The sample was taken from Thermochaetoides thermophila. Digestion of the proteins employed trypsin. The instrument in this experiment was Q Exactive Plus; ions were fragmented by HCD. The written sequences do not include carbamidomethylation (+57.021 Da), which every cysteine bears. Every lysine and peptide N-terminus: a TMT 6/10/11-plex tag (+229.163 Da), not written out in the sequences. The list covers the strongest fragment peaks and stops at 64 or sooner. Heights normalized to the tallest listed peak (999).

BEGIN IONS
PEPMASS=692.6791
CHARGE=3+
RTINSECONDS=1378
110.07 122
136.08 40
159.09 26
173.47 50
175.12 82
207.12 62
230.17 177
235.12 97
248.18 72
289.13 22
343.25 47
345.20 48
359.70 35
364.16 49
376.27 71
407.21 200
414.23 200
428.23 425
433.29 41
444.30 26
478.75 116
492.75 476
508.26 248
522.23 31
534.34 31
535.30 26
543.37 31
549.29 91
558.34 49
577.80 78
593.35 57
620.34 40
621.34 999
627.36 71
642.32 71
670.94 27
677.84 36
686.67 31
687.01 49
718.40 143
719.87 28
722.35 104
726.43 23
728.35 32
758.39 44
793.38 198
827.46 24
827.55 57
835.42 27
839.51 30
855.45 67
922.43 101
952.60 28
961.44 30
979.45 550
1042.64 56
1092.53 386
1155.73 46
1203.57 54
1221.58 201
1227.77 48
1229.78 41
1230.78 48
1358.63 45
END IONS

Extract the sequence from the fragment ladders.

Precursor m/z 692.6791, charge 3+, neutral mass 2075.015 Da.

Series: y; read from: C-terminus; start: water plus a proton (19.018):
y1 175.12: +156.10 = R
y3 407.21: +232.09 = perhaps M + T (order unknown)
y4 522.23: +115.02 = D
y6 722.35: +200.12 = perhaps L/I + S, or T + V (order unknown)
y7 793.38: +71.03 = A
y8 922.43: +129.05 = E
y9 979.45: +57.02 = G
y10 1092.53: +113.08 = L/I
y11 1221.58: +129.05 = E
y12 1358.63: +137.05 = H
The gap from the last y ion to the whole peptide (MH+) is 717.39, which corresponds to a gap that this step does not resolve

From the N-terminus, the b series, with one proton (1.007) as its origin:
b1 345.20: +344.19 = D with the terminal +229.16
b2 508.26: +163.06 = Y
b3 621.34: +113.08 = L/I
b4 718.40: +97.06 = P
b5 855.45: +137.05 = H

That gives DYLPHELGEA<200.12>D<232.09>R; these steps do not settle the rest. Read L as L or I.

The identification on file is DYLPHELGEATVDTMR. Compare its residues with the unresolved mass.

TV accounts for the 200.12 gap (calc. 200.116).
TM accounts for the 232.09 gap (calc. 232.088).
Its calculated mass is 2075.020 Da, and the precursor gives 2075.015.

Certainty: almost certain, 99%
Explained peaks:
* 110.07 = H immonium
* 136.08 = Y immonium
* 175.12 = y1+
* 207.12 = PH-CO internal
* 230.17 = intact tag
* 235.12 = PH internal
* 289.13 = y2-NH3+
* 345.20 = b1+
* 364.16 = PHE internal
* 407.21 = y3+
* 428.23 = b5++
* 492.75 = b6++
* 508.26 = b2+
* 522.23 = y4+
* 549.29 = b7++
* 577.80 = b8++
* 593.35 = a3+
* 621.34 = b3+
* 642.32 = b9++
* 677.84 = b10++
* 686.67 = precursor-H2O+++
* 687.01 = precursor-NH3+++
* 718.40 = b4+
* 722.35 = y6+
* 728.35 = y13++
* 793.38 = y7+
* 827.46 = a5+
* 835.42 = b13++
* 855.45 = b5+
* 922.43 = y8+
* 961.44 = y9-H2O+
* 979.45 = y9+
* 1092.53 = y10+
* 1203.57 = y11-H2O+
* 1221.58 = y11+
* 1358.63 = y12+